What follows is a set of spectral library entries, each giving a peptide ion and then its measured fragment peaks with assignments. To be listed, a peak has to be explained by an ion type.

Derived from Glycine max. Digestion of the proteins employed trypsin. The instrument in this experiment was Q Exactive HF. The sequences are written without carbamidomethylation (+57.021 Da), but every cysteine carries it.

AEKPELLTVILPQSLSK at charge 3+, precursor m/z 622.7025
129.102	23	y1-H2O
130.086	5	y1-NH3
147.113	9	y1
173.091	5	a2
173.129	9	TV-CO internal
183.149	8	LP-CO internal
185.165	9	VI-CO internal
201.123	10	TV internal
211.144	5	LP internal
213.160	9	VI internal
226.119	14	PQ internal
227.102	7	PE internal
234.145	8	y2
295.141	6	PQS-H2O internal
313.151	13	PQS internal
330.190	12	y6 2+
340.187	12	PEL internal
408.224	7	b4-H2O
426.238	9	b4
432.745	9	b8-H2O 2+
434.262	16	y4
453.272	6	PELL internal
468.285	7	KPEL internal
513.268	6	PQSLS internal
641.361	8	y6-H2O
659.372	100	y6
668.361	14	b6
772.456	25	y7
781.448	10	b7
864.483	21	b8-H2O
882.497	12	b8
885.541	18	y8
963.549	8	b9-H2O
981.563	19	b9
Match confidence: very strong

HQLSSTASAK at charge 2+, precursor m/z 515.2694
84.045	3	immonium Q-NH3
84.081	22	immonium K-NH3
86.097	4	immonium L/I
101.071	5	immonium Q
110.072	100	immonium H
129.102	26	y1-H2O
130.086	19	y1-NH3
147.113	33	y1
159.076	2	AS internal
200.140	4	y2-H2O
218.150	16	y2
248.113	3	b2-H2O
249.097	12	b2-NH3
266.124	19	b2
305.181	13	y3
361.195	3	b3-H2O
564.303	3	y6
651.326	7	y7
764.408	12	y8
875.453	3	y9-NH3
892.472	4	y9
Match confidence: very strong

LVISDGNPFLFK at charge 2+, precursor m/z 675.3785
120.081	98	immonium F
129.102	27	y1-H2O
130.086	17	y1-NH3
147.113	25	y1
185.165	100	a2
213.159	57	b2
294.182	10	y2
358.213	9	PFL internal
407.264	7	y3
651.386	20	y5
822.440	8	y7
937.466	8	y8
1024.510	21	y9
1137.592	16	y10
Match confidence: very strong

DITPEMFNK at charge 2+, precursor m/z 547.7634
84.045	8	immonium E-H2O
84.081	18	immonium K-NH3
86.097	100	immonium L/I
87.056	4	immonium N
88.040	5	a1
102.055	5	immonium E
104.053	6	immonium M
120.081	25	immonium F
129.102	22	y1-H2O
130.086	8	y1-NH3
147.113	13	y1
171.113	6	TP-CO internal
197.128	1	IT-H2O internal
199.107	5	TP internal
201.123	66	a2
215.140	2	IT internal
227.102	8	PE internal
229.118	18	b2
244.129	2	y2-NH3
261.157	5	y2
330.164	4	b3
358.142	5	PEM internal
383.187	2	y6 2+
408.224	6	y3
539.264	7	y4
668.309	4	y5
765.361	10	y6
866.411	4	y7
Match confidence: very strong